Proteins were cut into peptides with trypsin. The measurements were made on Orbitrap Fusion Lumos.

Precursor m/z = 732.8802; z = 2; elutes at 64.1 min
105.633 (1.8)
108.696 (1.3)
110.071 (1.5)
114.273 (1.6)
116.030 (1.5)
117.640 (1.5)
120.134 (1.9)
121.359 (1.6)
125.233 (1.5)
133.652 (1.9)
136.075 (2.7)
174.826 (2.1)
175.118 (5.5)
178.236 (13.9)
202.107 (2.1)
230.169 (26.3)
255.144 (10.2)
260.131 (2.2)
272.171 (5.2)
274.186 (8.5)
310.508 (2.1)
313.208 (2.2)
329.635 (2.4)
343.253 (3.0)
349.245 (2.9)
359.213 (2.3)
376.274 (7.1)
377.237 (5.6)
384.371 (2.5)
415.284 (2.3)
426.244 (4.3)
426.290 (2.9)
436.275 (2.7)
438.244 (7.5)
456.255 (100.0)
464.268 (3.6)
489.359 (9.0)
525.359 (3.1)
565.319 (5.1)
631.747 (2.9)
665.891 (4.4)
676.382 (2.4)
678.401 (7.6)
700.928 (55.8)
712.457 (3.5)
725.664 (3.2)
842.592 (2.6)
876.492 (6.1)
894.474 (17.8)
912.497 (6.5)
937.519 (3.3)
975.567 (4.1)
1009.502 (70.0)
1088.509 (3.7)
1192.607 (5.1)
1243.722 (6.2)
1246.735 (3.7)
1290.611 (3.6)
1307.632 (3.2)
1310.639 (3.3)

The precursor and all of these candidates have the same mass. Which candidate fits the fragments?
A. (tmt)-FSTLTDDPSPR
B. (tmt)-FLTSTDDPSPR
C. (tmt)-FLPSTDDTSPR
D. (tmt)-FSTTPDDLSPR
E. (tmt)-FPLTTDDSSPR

Answer A: (tmt)-FSTLTDDPSPR. b and y ions matched: 10 for A, 8 for B, 4 for C, 6 for D and 4 for E.

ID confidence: 99%
Fragment ions: 175.118: y1, 230.169: intact tag, 255.144: y2-17, 272.171: y2, 349.245: a1, 377.237: b1, 436.275: a2, 438.244: y4-18, 456.255: y4, 464.268: b2, 565.319: b3, 678.401: b4, 894.474: b6, 1009.502: b7, 1088.509: y10